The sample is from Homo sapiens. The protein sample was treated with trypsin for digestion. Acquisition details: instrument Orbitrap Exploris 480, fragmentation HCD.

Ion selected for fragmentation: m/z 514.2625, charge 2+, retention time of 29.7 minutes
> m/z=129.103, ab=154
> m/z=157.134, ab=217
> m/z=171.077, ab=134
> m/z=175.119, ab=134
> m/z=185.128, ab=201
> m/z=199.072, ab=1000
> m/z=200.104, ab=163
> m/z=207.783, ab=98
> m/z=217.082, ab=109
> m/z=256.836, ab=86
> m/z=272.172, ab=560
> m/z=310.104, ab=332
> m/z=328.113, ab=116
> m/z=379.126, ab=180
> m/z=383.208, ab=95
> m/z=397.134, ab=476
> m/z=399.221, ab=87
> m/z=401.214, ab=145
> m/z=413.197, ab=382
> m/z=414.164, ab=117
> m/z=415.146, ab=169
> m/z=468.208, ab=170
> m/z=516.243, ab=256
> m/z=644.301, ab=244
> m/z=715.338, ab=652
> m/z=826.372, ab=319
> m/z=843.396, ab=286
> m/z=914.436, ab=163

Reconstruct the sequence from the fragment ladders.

The precursor at m/z 514.2625, charge 2+, has a neutral mass of 1026.510 Da.

y fragments, read from the C-terminus, starting with one water and one proton (19.018):
y1 175.119: +156.101 = R
y2 272.172: +97.053 = P
y3 401.214: +129.042 = E
y4 516.243: +115.029 = D
y5 644.301: +128.058 = Q
y6 715.338: +71.037 = A
y7 843.396: +128.058 = Q
y8 914.436: +71.040 = A
Last y ion to whole peptide (MH+): 113.08 = L/I

We match the spectrum to LAQAQDEPR, calculated mass 1026.509 Da. The ladders do not distinguish L from I.

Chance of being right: 99%
Assignments: y_6 715.338, y_2 272.172, y_7-H2O++ 413.197, y_7-NH3 826.372, y_7 843.396, y_4 516.243, y_5 644.301, a_2 157.134, b_2 185.128, int(AQ) 200.104, y_8 914.436, y_3 401.214, y_1 175.119, y_3-H2O 383.208